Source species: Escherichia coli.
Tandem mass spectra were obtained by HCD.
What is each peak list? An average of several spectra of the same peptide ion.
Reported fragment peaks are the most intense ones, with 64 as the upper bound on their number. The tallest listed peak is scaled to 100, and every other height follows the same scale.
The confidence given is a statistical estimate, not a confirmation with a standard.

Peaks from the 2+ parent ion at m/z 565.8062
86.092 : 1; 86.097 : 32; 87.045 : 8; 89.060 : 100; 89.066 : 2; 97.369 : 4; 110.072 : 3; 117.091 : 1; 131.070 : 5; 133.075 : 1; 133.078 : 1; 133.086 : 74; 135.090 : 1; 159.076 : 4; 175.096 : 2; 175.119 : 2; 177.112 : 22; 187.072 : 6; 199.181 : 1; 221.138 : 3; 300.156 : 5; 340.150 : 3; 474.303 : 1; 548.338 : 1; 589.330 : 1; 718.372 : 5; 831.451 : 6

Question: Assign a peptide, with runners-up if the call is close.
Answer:
* DALLEN(+0.98)VTVR - confident, 99%

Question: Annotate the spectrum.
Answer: y1 at 175.119, y4 at 474.303, y5 at 589.330, y6 at 718.372, y7 at 831.451, b2 at 187.072, b3 at 300.156, a2 at 159.076, Imm-L/I at 86.097

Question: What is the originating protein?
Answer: Phosphoenolpyruvate carboxykinase (ATP) (pckA, P22259), residues 307 to 316.

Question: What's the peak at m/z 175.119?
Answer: That's y1 at m/z 175.119, in other words the last residue (R), charge 1+.

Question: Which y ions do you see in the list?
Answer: y1, y4, y5, y6 and y7.